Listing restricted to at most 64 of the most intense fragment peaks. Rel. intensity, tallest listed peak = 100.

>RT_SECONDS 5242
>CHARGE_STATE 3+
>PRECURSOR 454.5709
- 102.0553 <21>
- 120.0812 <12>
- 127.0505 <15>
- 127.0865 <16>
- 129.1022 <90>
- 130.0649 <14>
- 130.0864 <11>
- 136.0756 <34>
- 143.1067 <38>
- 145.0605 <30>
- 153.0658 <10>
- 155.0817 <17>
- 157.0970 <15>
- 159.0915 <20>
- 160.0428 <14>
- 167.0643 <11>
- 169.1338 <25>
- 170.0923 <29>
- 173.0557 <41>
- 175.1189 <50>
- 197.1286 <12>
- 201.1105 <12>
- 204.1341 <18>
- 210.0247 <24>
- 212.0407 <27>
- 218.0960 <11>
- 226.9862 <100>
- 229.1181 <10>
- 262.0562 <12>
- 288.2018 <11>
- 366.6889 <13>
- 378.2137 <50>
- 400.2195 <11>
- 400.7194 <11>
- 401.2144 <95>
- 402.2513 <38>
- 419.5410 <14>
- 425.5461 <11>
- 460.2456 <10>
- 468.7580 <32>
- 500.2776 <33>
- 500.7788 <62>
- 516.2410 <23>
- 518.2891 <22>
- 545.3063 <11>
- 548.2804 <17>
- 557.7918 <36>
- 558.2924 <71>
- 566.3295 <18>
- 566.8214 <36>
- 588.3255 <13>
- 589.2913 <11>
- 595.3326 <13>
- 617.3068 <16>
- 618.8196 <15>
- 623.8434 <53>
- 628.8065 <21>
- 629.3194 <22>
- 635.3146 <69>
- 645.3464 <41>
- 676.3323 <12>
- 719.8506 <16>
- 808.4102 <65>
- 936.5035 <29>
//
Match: DGGPVKYGWNIR, very strong
Modified residues: none; Theoretical neutral mass: 1360.6888 Da; Error: +1.5 ppm; Matched intensity: 34%; Bond coverage: 11 of 11; Protein match: Protein hcp1 (hcp1, Q9I747)
Peak identities: imm(Y) = 136.0756 | a2 = 145.0605 | imm(W) = 159.0915 | b2 = 173.0557 | y1 = 175.1189 | y2 = 288.2018 | y9^3 = 378.2137 | y3 = 402.2513 | y7-NH3^2 = 460.2456 | y7^2 = 468.7580 | y8^2 = 518.2891 | internal PVKYG = 545.3063 | y9^2 = 566.8214 | y4 = 588.3255 | y10^2 = 595.3326 | y11^2 = 623.8434 | y5 = 645.3464 | y6 = 808.4102 | y7 = 936.5035

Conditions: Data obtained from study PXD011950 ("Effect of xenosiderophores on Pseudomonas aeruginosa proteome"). The sample was obtained from Pseudomonas aeruginosa PAO1. The proteins were cleaved with trypsin. The experiment used Q Exactive as its mass spectrometer.